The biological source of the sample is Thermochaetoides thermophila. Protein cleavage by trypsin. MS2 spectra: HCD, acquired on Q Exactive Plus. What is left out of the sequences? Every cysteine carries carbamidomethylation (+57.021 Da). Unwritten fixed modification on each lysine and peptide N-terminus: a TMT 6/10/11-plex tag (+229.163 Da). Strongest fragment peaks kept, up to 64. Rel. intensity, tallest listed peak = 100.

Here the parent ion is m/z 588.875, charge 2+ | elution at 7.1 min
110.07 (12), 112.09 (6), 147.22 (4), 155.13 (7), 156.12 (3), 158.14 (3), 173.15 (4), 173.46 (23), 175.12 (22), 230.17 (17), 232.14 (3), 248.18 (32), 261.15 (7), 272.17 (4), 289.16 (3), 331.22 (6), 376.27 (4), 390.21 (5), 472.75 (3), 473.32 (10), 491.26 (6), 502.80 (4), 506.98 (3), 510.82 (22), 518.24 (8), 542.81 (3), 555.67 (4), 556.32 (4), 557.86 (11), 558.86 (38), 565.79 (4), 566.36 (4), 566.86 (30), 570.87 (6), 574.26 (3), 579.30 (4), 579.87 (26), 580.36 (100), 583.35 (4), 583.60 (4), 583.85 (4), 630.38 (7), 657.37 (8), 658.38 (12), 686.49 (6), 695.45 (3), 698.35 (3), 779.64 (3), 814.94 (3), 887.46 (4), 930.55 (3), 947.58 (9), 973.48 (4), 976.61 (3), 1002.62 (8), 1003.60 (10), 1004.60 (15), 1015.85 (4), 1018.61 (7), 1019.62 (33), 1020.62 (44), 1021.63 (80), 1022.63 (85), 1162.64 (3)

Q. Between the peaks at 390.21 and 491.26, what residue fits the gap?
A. Measured gap 101.05 versus residue mass 101.05: a match to threonine (T).

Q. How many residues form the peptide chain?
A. It has 7 residues.

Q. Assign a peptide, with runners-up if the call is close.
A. KVTGTGR
Posterior probability: 85%

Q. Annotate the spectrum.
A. 112.09 [imm R-NH3], 175.12 [y1], 230.17 [intact tag], 232.14 [y2], 390.21 [y4], 491.26 [y5], 579.87 [precursor-H2O²⁺], 580.36 [precursor-NH3²⁺], 686.49 [b2], 1002.62 [b6]

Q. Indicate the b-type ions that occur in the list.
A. b2 and b6.

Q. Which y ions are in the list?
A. y1, y2, y4 and y5.

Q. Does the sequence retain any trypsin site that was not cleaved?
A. 1: after K1.

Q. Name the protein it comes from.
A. Ribosomal protein L37 (CTHT_0011850, G0S101, Chaetomium thermophilum), residues 57 to 63.